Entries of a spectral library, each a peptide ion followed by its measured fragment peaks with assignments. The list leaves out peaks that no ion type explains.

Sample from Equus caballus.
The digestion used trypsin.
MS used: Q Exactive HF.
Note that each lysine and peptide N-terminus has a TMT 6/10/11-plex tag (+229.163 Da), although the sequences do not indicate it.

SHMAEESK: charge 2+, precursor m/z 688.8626
110.072=264 imm(H)
230.170=1000 whole tag
269.107=94 internal-HM
289.207=144 a1
317.202=393 b1
376.275=197 y1
426.265=174 a2
436.251=59 b2-H2O
454.261=329 b2
463.307=327 y2
557.307=108 a3
585.301=222 b3
592.350=262 y3
656.339=183 b4
679.861=102 p-H2O++
721.393=204 y4
785.381=195 b5
792.430=446 y5
914.425=134 b6
923.470=314 y6
1001.457=59 b7
1060.534=163 y7
Posterior probability: 99%